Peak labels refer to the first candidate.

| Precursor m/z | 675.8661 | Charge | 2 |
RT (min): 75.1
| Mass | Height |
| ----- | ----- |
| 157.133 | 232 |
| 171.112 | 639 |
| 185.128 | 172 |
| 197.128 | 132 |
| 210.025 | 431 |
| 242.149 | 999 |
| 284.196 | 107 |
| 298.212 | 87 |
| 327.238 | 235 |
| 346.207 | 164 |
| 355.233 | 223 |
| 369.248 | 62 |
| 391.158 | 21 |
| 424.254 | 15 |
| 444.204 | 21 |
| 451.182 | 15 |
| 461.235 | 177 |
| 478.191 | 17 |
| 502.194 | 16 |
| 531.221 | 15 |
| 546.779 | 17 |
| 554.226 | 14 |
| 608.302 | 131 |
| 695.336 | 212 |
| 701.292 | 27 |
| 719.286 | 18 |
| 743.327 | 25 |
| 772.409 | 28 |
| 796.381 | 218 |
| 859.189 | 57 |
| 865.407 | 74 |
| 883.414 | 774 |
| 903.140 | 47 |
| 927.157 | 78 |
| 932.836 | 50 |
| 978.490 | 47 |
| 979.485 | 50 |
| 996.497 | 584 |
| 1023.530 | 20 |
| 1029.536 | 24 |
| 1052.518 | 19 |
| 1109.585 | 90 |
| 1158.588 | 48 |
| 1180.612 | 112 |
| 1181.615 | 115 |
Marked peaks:
157.133 → int(AI-CO)
171.112 → b2
185.128 → int(AI)
242.149 → b3
284.196 → int(VAI)
298.212 → int(AIL)
327.238 → a4
346.207 → y3
355.233 → b4
391.158 → int(FDQ)
444.204 → y4-NH3
451.182 → int(TSFD)
461.235 → y4
478.191 → int(SFDQ)
546.779 → y10-NH3++
608.302 → y5
695.336 → y6
796.381 → y7
865.407 → y8-H2O
883.414 → y8
978.490 → y9-H2O
979.485 → y9-H2O iso1
996.497 → y9
1109.585 → y10
1180.612 → y11
1181.615 → y11 iso1
Possible peptides: {"AVAILSTSFDQAK": "99%"}
Modified residues: none
Molecular formula: C60H99N15O20
Theoretical neutral mass: 1349.7191 Da
Precursor mass error: -1.1 ppm
Share of listed intensity explained: 83%
Backbone bonds with an ion: 9 of 12
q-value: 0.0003
Protein: Apolipoprotein B-100 (LOC106571178, A0A1S3M854)
Observed mass: 1349.718 Da

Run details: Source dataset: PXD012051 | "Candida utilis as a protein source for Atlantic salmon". The specimen is from Salmo salar. Experimental condition: material: blood plasma. Protease used: trypsin. Note that the instrument was Q Exactive.